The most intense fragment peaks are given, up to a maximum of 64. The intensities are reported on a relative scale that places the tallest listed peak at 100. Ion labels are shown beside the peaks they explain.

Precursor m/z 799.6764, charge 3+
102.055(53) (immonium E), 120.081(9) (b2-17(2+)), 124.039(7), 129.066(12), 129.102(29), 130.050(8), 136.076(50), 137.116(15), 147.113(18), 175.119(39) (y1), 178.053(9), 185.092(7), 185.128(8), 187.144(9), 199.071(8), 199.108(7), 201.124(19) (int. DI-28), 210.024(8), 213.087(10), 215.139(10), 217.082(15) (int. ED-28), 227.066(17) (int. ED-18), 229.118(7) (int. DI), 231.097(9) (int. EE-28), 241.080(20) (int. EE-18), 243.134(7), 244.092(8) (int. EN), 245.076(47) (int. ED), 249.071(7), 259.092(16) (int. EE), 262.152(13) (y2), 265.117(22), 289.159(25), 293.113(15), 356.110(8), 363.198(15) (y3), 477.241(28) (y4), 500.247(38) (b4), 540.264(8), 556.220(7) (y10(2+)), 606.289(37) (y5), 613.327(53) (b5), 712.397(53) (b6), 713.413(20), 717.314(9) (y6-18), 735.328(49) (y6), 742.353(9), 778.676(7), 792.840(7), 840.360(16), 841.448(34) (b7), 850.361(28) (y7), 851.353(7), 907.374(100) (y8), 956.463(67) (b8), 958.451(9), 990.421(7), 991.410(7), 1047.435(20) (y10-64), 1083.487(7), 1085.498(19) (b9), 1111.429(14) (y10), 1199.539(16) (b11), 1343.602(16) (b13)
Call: VREDIVEDEGGSGM(ox)GDEENTSR (firm, 99%)
Molecular formula: C92H149N29O44S; Precursor error: +1.7 ppm; Intensity explained: 68%; Protein match: Matrix-remodeling-associated protein 5 (MXRA5, Q9NR99); Position in protein: 691-712; Observed mass: 2396.007 Da; Order not fixed by the main ion series: V1-D4

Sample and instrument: Sampled organism(s): Homo sapiens. Sample conditions: material: breast tumour tissue (FFPE) spiked with super-SILAC mix. Protease for the digest: trypsin. MS2 fragmentation method: HCD.